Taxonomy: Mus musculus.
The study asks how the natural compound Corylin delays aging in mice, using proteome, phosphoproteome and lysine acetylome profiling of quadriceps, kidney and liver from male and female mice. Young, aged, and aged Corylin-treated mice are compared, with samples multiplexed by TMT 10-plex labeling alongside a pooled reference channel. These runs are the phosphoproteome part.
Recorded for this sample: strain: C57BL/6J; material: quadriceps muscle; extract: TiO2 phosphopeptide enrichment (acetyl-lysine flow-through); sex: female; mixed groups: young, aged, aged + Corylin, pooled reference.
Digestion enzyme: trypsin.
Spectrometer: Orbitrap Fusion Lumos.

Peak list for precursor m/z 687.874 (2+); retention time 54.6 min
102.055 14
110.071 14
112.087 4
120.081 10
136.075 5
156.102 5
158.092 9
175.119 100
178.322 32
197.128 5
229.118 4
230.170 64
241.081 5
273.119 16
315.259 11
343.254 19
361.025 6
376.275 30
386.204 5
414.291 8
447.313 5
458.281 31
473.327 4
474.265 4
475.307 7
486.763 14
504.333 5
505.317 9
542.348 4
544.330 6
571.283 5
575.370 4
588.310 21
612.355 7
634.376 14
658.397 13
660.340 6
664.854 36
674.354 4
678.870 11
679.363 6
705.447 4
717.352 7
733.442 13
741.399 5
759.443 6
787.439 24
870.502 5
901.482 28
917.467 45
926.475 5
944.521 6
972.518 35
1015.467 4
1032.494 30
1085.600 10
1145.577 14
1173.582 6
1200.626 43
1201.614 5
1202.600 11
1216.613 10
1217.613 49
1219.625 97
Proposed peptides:
* (+229.16)-LDK(+72.02)ENAIDR (long shot, 35%)
* (+229.16)-LDK(+72.02)ENALDR (long shot, 35%)
These differ only by I and L, which have the same mass.
What each peak is, assuming the first: immonium E at 102.055, immonium R-NH3 at 112.087, y1-NH3 at 158.092, y1 at 175.119, int. ID at 229.118, tag ion at 230.170, y2-NH3 at 273.119, a1 at 315.259, b1 at 343.254, y3-NH3 at 386.204, b2 at 458.281, y4 at 474.265, b6^2 at 486.763, y5-NH3 at 571.283, y5 at 588.310, b3 at 658.397, precursor-H2O^2 at 678.870, precursor-NH3^2 at 679.363, y6 at 717.352, a4 at 759.443, b4 at 787.439, b5 at 901.482, y7 at 917.467, a6 at 944.521, b6 at 972.518, y8-NH3 at 1015.467, y8 at 1032.494, b7 at 1085.600, b8 at 1200.626